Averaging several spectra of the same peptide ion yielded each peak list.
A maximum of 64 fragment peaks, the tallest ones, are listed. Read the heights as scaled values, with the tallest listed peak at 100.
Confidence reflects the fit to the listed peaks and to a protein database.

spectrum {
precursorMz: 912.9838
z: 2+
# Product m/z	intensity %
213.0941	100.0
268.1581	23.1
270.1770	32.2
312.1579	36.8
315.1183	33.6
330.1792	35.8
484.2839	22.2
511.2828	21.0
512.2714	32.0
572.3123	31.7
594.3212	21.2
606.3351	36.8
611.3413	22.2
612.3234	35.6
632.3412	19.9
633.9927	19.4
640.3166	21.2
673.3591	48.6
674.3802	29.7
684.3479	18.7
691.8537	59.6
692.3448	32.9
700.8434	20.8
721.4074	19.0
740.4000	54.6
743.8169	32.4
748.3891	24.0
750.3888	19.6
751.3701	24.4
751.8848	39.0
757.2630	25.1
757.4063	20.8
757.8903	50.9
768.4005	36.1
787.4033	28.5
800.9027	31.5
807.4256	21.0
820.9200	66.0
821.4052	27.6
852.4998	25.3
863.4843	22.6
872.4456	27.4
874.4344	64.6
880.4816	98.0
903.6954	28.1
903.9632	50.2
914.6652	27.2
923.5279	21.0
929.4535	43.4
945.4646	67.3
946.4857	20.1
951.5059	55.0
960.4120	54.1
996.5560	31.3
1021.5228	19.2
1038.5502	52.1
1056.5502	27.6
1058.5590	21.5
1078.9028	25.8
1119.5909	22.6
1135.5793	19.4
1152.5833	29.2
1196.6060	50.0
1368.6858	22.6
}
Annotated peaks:
213.0941: y2 +GH
312.1579: y3 +V
572.3123: y5 +FL
673.3591: y6 +T
787.4033: y7 +N
874.4344: y8 +S
945.4646: y9 +A
1058.5590: y10 +L
692.3448: y13 2+ +STH
820.9200: y16 2+ +GSL
880.4816: b9
951.5059: b10 +A
1038.5502: b11 +S
1152.5833: b12 +N
700.8434: b14 2+ +TF
757.4063: b15 2+ +L
640.3166: y12-NH3 2+
511.2828: b6-H2O
612.3234: b7-H2O
1135.5793: b12-NH3
691.8537: b14-H2O 2+
748.3891: b15-H2O 2+
923.5279: a10
903.9632: parent-H2O 2+
270.1770: internal LVG
Matches:
- ALGSLSTHLASNTFLVGH (firm)
Formula: C81H129N23O25; Calculated monoisotopic mass: 1823.9530 Da; Intensity explained: 48%; Residues the ladder does not order: A1-L2, G3-L5, S6-H8, G17-H18

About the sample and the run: This sample is of Zea mays origin. Acquired with CID fragmentation.